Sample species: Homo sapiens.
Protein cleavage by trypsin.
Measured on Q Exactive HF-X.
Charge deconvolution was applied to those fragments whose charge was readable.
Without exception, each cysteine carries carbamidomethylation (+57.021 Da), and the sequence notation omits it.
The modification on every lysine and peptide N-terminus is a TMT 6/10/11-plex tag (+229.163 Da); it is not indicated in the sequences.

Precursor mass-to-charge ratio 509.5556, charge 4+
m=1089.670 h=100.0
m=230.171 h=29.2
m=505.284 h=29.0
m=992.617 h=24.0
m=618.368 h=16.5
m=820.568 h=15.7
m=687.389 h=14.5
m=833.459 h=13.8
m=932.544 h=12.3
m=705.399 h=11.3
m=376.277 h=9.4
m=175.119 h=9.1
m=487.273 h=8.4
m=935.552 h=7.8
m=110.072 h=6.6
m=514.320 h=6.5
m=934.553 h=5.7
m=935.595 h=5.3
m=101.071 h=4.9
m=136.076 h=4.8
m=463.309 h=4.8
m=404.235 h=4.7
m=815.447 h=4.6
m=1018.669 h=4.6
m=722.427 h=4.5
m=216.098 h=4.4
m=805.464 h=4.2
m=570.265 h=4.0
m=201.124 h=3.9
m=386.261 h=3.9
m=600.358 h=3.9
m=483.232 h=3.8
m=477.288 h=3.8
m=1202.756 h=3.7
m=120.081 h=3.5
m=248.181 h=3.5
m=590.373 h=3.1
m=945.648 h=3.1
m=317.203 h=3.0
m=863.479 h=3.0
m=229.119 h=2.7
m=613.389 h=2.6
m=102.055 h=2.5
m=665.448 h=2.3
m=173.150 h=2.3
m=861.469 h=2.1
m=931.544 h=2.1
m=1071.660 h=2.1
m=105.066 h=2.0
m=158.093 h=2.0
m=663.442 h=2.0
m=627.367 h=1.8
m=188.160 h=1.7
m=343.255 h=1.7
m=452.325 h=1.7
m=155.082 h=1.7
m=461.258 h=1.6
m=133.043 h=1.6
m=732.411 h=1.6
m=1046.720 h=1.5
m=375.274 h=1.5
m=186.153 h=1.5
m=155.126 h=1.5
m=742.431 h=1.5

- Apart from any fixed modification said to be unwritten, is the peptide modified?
  No modifications to list.

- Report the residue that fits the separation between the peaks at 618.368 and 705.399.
  The separation is 87.031, consistent with serine (S) at residue mass 87.032.

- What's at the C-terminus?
  Lysine, K.

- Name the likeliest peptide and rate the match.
  SSTLSQLPGDKSK (prob. 99%)

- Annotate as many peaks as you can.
  1089.67 is y6, 230.17 is cleaved tag, 505.28 is b3, 992.62 is y5, 618.37 is b4, 820.57 is y3, 687.39 is b5-H2O, 833.46 is b6, 705.40 is b5, 376.28 is y1, 487.27 is b3-H2O, 935.60 is y4, 101.07 is immonium Q, 463.31 is y2, 404.24 is b2, 815.45 is b6-H2O, 216.10 is internal SQ, 805.46 is a6, 201.12 is internal LS, 600.36 is b4-H2O, 477.29 is a3, 1202.76 is y7, 590.37 is a4, 317.20 is b1, 1071.66 is y6-H2O, 627.37 is internal PGDK, 155.08 is internal PG

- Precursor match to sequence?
  Using the theoretical m/z of 509.5555, one obtains an error of +0.2 ppm.

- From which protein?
  C-Jun-amino-terminal kinase-interacting protein 4 (SPAG9, O60271), residues 593 to 605.